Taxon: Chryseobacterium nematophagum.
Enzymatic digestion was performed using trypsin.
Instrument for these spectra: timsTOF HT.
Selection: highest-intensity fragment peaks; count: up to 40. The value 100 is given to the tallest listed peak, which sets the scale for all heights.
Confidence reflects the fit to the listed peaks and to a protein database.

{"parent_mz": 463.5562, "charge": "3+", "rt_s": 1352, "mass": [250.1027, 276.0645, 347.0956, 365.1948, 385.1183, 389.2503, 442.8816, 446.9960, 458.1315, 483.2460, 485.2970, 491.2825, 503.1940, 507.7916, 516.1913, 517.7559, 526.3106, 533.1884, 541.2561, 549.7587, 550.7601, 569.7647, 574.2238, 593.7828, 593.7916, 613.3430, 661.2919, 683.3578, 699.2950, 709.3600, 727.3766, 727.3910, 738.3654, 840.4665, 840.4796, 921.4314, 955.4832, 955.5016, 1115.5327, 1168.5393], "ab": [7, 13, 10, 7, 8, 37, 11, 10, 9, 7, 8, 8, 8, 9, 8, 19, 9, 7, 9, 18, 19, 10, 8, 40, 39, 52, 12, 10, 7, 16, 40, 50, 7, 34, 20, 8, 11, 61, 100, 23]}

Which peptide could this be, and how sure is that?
{"TTAC(+57.02)DINSHITR": "very high, 99%"}

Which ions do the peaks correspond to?
int. C(+57.02)D 276.0645
y3 389.2503
int. C(+57.02)DIN 503.1940
y4 526.3106
y9-17^2+ 549.7587
y10^2+ 593.7828
y5 613.3430
y6-18 709.3600
y6 727.3910
y7 840.4665
y8 955.5016
y9 1115.5327
y10-18 1168.5393